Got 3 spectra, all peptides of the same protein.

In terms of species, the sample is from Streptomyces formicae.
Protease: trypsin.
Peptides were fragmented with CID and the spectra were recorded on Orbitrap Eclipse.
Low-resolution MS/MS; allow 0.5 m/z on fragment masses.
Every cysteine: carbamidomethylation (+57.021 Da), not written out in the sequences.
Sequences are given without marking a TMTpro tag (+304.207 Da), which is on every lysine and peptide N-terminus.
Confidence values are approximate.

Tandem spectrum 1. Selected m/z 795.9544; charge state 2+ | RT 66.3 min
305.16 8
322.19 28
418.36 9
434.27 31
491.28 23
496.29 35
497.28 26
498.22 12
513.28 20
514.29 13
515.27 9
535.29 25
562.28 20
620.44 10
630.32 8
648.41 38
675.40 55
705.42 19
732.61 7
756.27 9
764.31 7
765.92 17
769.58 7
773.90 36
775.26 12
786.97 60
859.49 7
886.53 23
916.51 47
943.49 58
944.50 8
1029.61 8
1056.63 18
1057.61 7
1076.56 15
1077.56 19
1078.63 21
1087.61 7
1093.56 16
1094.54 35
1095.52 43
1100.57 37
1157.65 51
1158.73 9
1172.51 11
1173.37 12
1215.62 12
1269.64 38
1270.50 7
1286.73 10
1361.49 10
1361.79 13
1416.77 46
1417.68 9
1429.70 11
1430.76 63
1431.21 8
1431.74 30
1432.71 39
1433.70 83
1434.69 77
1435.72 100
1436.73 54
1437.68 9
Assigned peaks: 786.97 is precursor-H2O^2, 943.49 is y9, 1157.65 is y11, 1416.77 is b11, 648.41 is b3, 434.27 is b1, 535.29 is b2, 886.53 is y8, 705.42 is b4, 1056.63 is y10, 620.44 is a3, 1417.68 is b11 iso1, 1158.73 is y11 iso1, 944.50 is y9 iso1, 630.32 is b3-H2O, 1057.61 is y10 iso1, 1087.61 is b8
Best hit: ETIGPATLTVER [0.99]

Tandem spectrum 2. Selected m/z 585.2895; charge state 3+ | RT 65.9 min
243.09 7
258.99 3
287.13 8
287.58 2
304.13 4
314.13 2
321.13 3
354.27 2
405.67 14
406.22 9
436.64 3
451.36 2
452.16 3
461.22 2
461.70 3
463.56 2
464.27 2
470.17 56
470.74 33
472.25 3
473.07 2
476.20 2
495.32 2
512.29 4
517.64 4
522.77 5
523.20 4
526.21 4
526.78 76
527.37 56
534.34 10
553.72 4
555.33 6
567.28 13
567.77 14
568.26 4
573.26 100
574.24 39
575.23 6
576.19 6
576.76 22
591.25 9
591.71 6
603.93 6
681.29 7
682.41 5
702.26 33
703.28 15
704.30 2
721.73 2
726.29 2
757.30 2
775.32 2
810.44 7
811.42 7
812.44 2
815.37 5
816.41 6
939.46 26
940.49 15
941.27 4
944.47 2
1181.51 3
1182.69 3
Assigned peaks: 573.26 is y5, 526.78 is b7^2, 470.17 is b6^2, 574.24 is y5 iso1, 702.26 is y6, 939.46 is b6, 703.28 is y6 iso1, 940.49 is b6 iso1, 405.67 is b5^2, 534.34 is b3, 591.25 is b8^2, 287.13 is y2-NH3 or y5^2, 681.29 is b4, 810.44 is b5, 555.33 is y5-H2O, 815.37 is y7, 304.13 is y2, 1181.51 is b8, 1182.69 is b8 iso1, 944.47 is y8, 476.20 is y4
Best hit: SAAFEELEPGDER [0.99]

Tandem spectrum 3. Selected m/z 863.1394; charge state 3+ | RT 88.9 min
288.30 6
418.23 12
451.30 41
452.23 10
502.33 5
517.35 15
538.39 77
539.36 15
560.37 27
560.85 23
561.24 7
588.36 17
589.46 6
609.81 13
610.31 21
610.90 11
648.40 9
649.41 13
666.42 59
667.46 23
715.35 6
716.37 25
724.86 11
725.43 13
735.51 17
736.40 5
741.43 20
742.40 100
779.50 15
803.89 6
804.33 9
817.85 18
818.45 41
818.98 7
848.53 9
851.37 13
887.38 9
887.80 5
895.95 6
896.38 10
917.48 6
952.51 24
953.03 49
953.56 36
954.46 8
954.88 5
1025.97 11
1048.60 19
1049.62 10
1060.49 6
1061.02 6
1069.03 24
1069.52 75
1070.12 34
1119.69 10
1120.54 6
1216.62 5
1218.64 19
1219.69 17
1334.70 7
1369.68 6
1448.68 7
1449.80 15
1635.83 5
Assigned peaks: 538.39 is y2, 1069.52 is b17^2, 666.42 is y3, 451.30 is y1, 953.56 is y6, 560.37 is a3, 716.37 is b11-H2O^2 or b11-NH3^2, 952.51 is b15-H2O^2, 610.31 is b9^2, 1048.60 is b7, 1218.64 is b9, 817.85 is b12^2, 1219.69 is b9 iso1, 588.36 is b3, 735.51 is b4, 779.50 is y4, 539.36 is y2 iso1, 517.35 is b2, 649.41 is y3-NH3, 418.23 is b1, 1025.97 is b16^2, 724.86 is b11^2, 1049.62 is b7 iso1, 1119.69 is b8, 452.23 is y1 iso1, 648.40 is y3-H2O, 848.53 is y5-H2O, 954.46 is y6 iso1, 1448.68 is b11, 1120.54 is b8 iso1, 1369.68 is y9, 589.46 is b3 iso1, 895.95 is b14-H2O^2, 736.40 is b4 iso1
Best hit: IVAFQGQAVDDWSSLQSK [0.99]

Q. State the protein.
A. Membrane-associated zinc metalloprotease (KY5_5840, A0A291QH23).

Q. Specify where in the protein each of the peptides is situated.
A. SAAFEELEPGDER (102-114), IVAFQGQAVDDWSSLQSK (197-214), ETIGPATLTVER (217-228).

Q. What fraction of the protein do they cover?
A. 10% of the protein: 43 of 433 residues.